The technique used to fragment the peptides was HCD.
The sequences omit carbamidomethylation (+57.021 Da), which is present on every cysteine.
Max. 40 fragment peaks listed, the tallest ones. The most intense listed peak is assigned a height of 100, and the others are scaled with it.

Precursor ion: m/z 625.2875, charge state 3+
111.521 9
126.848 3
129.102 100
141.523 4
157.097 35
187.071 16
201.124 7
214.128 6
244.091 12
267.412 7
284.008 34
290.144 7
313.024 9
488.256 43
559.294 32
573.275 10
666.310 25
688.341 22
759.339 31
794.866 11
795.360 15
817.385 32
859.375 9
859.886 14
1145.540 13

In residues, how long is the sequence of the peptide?
It contains 19 residues.

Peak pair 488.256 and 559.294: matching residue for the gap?
The residue mass of alanine (A) is 71.037, which matches the gap of 71.038.

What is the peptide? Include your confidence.
GVEAGEGEAEKEEAGAQGR, almost certain

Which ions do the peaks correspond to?
129.102 → a2+
488.256 → y5+
157.097 → b2+
817.385 → y8+
559.294 → y6+
759.339 → y15++
666.310 → y13++
688.341 → y7+
187.071 → internal GE
1145.540 → y11+
244.091 → internal GEG
794.866 → y16++
573.275 → y11++
859.375 → y17++
214.128 → y2-H2O+

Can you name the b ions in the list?
b2.

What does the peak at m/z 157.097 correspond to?
m/z 157.097 = b2+; the first 2 residues (GV), charge 1+.

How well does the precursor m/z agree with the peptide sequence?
-2.3 ppm, based on a calculated m/z of 625.2889.

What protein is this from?
Phostensin (PPP1R18, Q6NYC8), residues 370 to 388.